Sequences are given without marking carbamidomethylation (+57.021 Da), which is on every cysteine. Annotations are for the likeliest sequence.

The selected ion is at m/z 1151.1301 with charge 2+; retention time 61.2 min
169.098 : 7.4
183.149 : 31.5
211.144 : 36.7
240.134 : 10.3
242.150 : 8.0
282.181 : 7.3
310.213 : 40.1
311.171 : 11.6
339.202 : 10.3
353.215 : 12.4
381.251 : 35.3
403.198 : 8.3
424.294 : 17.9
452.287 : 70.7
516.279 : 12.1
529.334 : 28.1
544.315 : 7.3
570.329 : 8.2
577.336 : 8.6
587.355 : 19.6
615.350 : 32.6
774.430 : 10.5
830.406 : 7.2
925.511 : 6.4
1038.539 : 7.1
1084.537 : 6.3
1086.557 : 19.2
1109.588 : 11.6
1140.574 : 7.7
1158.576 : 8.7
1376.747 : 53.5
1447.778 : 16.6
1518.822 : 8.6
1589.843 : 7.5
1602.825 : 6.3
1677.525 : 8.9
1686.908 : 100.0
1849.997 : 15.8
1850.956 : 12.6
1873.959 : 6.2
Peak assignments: y5 = 529.33 | y8 = 774.43 | y10 = 1038.54 | y11 = 1109.59 | y14 = 1376.75 | y15 = 1447.78 | y16 = 1518.82 | y17 = 1589.84 | y18 = 1686.91 | y19 = 1850.00 | b2 = 211.14 | b3 = 310.21 | b4 = 381.25 | b5 = 452.29 | b6 = 615.35 | b10 = 925.51 | a2 = 183.15 | a5 = 424.29 | a6 = 587.36 | int(PA) = 169.10 | int(PAA) = 240.13 | int(VAA) = 242.15 | int(PAI) = 282.18 | int(PAAA) = 311.17 | int(APAV) = 339.20 | int(APAI) = 353.22 | int(AAYP) = 403.20
Call: PIVAAYPAAAPAVATYSSAPAITK
Match confidence: high, 99%
Mods: none
Elemental formula: C107H169N25O31
Calculated mass: 2300.2416 Da
Precursor mass error: +1.7 ppm
Cleavages seen: 13 of 23
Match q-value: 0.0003
Precursor neutral mass: 2300.246 Da
Stretches of unproven order: P1-I2, P11-V13, T15-Y16, S17-A19, P20-K24

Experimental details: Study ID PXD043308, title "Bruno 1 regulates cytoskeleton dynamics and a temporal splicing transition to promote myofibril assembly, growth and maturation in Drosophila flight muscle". The sample was taken from Drosophila melanogaster. Proteins were cut into peptides with trypsin. Spectra from Q Exactive HF, fragmentation method HCD.